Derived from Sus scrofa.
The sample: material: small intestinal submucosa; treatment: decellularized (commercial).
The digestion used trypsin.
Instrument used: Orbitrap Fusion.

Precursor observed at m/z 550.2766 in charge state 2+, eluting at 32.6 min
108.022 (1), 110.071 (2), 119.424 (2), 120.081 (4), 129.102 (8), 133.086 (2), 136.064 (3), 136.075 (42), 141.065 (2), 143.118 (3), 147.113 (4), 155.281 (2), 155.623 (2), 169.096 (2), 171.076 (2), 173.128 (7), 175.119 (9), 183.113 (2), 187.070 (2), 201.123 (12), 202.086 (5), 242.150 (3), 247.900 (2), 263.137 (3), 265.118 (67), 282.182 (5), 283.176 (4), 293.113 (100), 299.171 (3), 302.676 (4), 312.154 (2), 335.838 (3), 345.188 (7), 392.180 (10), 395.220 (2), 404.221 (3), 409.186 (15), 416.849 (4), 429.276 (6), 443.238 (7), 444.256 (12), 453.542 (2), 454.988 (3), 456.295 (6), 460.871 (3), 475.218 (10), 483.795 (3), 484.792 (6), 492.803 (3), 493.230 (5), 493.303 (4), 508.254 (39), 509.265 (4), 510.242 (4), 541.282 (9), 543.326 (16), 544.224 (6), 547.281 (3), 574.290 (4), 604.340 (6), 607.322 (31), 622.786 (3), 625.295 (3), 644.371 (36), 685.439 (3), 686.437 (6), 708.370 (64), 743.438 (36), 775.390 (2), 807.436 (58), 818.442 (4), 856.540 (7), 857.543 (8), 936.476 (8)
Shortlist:
1. YEVTVVSM[Oxidation]R (high, 99%)
Mods: oxidation on M8; Molecular formula: C47H78N12O16S; Calculated mass: 1098.5379 Da; Backbone bonds with an ion: 7 of 8; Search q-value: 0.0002; Measured neutral mass: 1098.539 Da
Annotated peaks:
- 175.119: y1
- 409.186: y3
- 508.254: y4
- 607.322: y5
- 708.370: y6
- 807.436: y7
- 404.221: y7^2+
- 936.476: y8
- 293.113: b2
- 392.180: b3
- 493.230: b4
- 345.188: y3-CH4SO
- 444.256: y4-CH4SO
- 543.326: y5-CH4SO
- 644.371: y6-CH4SO
- 743.438: y7-CH4SO
- 395.220: y7-H2O^2+
- 475.218: b4-H2O
- 574.290: b5-H2O
- 265.118: a2
- 173.128: internal VT-CO
- 183.113: internal VT-H2O
- 201.123: internal VT
- 136.075: Y immonium